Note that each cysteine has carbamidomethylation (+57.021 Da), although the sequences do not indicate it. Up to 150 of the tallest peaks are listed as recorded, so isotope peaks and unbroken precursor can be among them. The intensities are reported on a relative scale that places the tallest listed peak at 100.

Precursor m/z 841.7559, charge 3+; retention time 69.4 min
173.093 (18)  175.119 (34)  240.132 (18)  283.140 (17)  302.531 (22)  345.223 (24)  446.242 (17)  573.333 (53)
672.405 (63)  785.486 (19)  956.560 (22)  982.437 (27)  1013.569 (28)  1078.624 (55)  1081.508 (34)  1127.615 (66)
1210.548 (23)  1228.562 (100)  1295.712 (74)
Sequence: ESVMHVDTTVEPANGGNLVVEGLR - 90%
Modified residues: none
Calculated monoisotopic mass: 2522.2435 Da
Explained intensity: 82%
Bonds covered: 9 of 23
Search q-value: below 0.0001
Measured neutral mass: 2522.246 Da
Order taken from the database: E1-E11, P12-A13, G16-N17, V20-E21, G22-L23
Annotation:
b11 1228.562
y13 1295.712
y11 1127.615
y6 672.405
y5 573.333
b10-H2O 1081.508
y1 175.119
y10 1013.569
b9-H2O 982.437
y3 345.223
b11-H2O 1210.548
y9 956.560
y7 785.486
internal PAN 283.140

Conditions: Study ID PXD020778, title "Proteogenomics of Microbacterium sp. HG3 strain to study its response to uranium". Sample origin: Microbacterium sp. Proteins were separated by SDS-PAGE, gel bands were excised and digested with trypsin, and peptides were analysed by nanoLC-MS/MS with a 180-min gradient on a Q Exactive HF. Recorded for this sample: strain: HG3. Digestion was done with trypsin. The measurements were made on Q Exactive HF.